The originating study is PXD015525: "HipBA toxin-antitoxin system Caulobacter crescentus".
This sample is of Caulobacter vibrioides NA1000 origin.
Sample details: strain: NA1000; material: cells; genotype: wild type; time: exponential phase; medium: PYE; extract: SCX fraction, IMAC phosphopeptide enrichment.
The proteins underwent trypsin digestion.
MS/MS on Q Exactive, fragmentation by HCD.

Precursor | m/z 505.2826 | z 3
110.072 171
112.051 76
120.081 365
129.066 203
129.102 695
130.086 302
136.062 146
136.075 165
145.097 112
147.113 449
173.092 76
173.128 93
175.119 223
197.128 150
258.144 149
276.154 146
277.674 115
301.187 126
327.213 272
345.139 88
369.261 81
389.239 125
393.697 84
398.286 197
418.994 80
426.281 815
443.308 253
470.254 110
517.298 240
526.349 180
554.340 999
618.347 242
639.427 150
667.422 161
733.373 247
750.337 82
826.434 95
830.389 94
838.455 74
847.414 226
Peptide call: RGLVQINDTGAIEK (confident)
Mods: none; Formula: C64H112N20O22; Bonds covered: 10 of 13; Observed mass: 1512.826 Da
Peak labels: 147.113 is y(1); 276.154 is y(2); 389.239 is y(3); 517.298 is y(5); 618.347 is y(6); 733.373 is y(7); 847.414 is y(8); 327.213 is b(3); 426.281 is b(4); 554.340 is b(5); 277.674 is b(5)(2+); 667.422 is b(6); 129.102 is y(1)-H2O; 130.086 is y(1)-NH3; 258.144 is y(2)-H2O; 830.389 is y(8)-NH3; 398.286 is a(4); 526.349 is a(5); 639.427 is a(6); 129.066 is internal-GA; 345.139 is internal-DTGA